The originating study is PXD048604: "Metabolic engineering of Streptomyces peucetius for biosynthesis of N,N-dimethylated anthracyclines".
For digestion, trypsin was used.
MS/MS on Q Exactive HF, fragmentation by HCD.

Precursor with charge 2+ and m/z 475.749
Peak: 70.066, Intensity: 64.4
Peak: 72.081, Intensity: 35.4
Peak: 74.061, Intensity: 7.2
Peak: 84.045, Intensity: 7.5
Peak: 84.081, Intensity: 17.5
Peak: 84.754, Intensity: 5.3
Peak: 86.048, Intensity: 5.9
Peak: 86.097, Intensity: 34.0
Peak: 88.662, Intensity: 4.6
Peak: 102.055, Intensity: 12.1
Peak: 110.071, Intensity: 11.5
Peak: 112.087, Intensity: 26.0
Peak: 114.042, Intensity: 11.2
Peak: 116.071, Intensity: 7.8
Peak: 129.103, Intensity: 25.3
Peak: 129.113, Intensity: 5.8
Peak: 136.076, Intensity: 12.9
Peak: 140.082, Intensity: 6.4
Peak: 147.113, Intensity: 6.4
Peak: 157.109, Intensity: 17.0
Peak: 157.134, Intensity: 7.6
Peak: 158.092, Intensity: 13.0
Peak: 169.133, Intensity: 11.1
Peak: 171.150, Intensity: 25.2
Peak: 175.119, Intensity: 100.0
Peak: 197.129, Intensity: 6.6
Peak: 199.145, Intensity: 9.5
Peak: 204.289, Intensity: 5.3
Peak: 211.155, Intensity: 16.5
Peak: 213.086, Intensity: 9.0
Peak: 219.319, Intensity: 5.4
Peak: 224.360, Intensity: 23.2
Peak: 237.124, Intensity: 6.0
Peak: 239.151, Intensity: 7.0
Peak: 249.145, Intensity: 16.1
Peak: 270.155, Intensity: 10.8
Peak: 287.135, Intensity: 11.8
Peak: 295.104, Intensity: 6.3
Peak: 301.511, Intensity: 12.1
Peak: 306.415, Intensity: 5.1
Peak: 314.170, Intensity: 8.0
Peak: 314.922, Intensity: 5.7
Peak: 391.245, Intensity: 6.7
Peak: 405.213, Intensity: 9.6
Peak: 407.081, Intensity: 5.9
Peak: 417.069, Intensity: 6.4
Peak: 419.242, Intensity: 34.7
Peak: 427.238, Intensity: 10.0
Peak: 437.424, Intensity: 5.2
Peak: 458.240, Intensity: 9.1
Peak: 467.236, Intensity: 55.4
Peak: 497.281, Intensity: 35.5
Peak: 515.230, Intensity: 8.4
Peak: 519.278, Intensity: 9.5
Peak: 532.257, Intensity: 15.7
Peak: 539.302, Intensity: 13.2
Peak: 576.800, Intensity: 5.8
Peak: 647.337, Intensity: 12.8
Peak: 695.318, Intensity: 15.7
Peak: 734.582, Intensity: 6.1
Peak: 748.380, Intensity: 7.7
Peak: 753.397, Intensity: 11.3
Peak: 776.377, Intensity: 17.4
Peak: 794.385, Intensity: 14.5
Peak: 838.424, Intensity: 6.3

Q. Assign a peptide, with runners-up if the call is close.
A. {"RVYPMER": 0.99}

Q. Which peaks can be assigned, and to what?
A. 70.066 is immonium P, 72.081 is immonium V, 84.045 is immonium E-H2O, 102.055 is immonium E, 112.087 is immonium R-NH3, 129.113 is a1, 136.076 is immonium Y, 157.109 is y1-H2O, 158.092 is y1-NH3, 175.119 is y1, 239.151 is b2-NH3, 287.135 is y2-NH3, 391.245 is a3, 419.242 is b3, 467.236 is precursor-NH3^2, 515.230 is y4-NH3, 532.257 is y4, 647.337 is b5, 695.318 is y5, 748.380 is a6, 776.377 is b6, 794.385 is y6